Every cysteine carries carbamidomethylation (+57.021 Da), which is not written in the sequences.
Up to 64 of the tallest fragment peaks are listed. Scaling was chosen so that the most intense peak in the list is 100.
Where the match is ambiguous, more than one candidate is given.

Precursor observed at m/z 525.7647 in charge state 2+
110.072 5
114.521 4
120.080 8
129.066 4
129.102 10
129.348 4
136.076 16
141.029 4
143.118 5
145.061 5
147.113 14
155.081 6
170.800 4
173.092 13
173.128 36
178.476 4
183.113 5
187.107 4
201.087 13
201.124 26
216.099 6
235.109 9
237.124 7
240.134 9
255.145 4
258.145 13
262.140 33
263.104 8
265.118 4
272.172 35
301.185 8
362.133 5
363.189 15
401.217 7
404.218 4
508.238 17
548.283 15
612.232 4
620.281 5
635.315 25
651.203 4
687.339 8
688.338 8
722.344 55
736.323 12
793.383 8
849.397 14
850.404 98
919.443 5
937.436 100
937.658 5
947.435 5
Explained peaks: 272.172: y2 +PR | 401.217: y3 +E | 548.283: y4 +F | 635.315: y5 +S | 722.344: y6 +S | 793.383: y7 +A | 850.404: y8 +G | 937.436: y9 +S | 201.124: b2 +IS | 258.145: b3 +G | 255.145: y2-NH3 | 183.113: b2-H2O | 240.134: b3-H2O | 173.128: a2 | 129.066: internal GA | 145.061: internal SG | 216.099: internal SGA | 235.109: internal SF | 120.080: F immonium
Leading candidate: ISGASSFEPR
Certainty: secure
Calculated mass: 1049.5142 Da; Mass error: +0.6 ppm; Cleavages seen: 8 of 9; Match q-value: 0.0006; Termini: one end was not made by the enzyme

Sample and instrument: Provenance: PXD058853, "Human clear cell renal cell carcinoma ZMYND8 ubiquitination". Organism: Homo sapiens. enzyme=trypsin. The instrument used was LTQ Orbitrap Elite. Peaks come from MaxQuant's processed lists, in which most multiply charged fragments are given as 1+.